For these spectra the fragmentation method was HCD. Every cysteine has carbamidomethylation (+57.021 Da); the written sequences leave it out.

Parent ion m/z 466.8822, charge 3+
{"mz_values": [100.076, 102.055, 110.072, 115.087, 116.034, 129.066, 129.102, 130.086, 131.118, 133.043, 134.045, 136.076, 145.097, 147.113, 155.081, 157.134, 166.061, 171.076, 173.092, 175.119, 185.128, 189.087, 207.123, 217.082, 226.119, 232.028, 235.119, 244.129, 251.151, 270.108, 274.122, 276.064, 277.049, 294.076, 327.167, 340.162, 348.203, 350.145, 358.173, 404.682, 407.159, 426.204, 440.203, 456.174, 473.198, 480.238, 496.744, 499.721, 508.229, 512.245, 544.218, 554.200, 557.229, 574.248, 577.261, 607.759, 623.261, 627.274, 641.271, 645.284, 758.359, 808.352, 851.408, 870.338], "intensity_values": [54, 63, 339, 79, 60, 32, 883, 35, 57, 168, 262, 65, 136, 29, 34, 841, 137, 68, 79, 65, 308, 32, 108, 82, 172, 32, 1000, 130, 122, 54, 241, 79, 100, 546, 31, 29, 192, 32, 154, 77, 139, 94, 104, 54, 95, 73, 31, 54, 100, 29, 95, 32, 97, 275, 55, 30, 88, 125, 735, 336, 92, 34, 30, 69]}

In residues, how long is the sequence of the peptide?
Residue count: 12.

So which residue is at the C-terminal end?
Aspartate (D).

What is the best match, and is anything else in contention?
LATDKNDPHLCD
Chance of being right: 99%

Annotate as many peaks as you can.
[(110.072, "Imm-H"), (116.034, "y1-H2O"), (133.043, "Imm-C(cam)"), (134.045, "y1"), (157.134, "a2"), (185.128, "b2"), (276.064, "y2-H2O"), (294.076, "y2"), (348.203, "int PHL"), (350.145, "int DPH"), (358.173, "int DKN"), (407.159, "y3"), (473.198, "int DKND"), (496.744, "b9++"), (499.721, "y8++"), (544.218, "y4"), (557.229, "y9++"), (607.759, "y10++"), (623.261, "y5-H2O"), (641.271, "y5"), (870.338, "y7")]

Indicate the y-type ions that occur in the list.
y1, y2, y3, y4, y5, y7, y8, y9 and y10.